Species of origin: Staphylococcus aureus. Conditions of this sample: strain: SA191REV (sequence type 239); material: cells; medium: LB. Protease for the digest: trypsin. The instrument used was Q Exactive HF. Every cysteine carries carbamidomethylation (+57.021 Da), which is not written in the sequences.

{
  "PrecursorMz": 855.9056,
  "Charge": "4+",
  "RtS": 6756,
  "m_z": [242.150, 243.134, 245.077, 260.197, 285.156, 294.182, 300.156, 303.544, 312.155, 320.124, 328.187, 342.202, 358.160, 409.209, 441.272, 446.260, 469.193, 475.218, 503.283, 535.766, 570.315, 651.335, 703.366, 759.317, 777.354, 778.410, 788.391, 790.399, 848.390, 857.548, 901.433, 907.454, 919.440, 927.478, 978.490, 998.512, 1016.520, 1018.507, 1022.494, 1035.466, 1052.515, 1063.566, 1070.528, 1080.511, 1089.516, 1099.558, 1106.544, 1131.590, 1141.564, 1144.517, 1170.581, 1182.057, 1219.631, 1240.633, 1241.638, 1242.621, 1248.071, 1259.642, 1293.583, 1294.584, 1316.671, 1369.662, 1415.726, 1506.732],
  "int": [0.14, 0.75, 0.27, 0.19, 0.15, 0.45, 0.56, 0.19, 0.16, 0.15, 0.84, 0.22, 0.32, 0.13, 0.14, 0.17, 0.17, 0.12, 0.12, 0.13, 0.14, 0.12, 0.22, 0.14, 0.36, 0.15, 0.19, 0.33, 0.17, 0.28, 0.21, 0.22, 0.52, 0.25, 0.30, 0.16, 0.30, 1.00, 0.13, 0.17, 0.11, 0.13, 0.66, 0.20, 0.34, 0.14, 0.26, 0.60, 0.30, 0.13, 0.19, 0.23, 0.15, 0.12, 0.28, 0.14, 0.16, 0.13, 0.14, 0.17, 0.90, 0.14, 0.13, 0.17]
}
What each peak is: 294.182 -> y2; 409.209 -> y3; 651.335 -> y5; 788.391 -> y6; 1070.528 -> y9; 535.766 -> y9 2+; 1141.564 -> y10; 1240.633 -> y11; 1369.662 -> y12; 1506.732 -> y13; 901.433 -> y16 2+; 1022.494 -> y18 2+; 1182.057 -> y21 2+; 328.187 -> b3; 441.272 -> b4; 570.315 -> b5; 927.478 -> b8; 1052.515 -> y9-H2O; 300.156 -> internal-EVA; 320.124 -> internal-GFD; 342.202 -> internal-VLE; 358.160 -> internal-LED
Best match: DIVLELEDMGFDIEASHHEVAPGQHEIDFK
Confidence: very strong
Modified residues: none | Chemical formula: C151H226N38O51S | Mass error: -1.4 ppm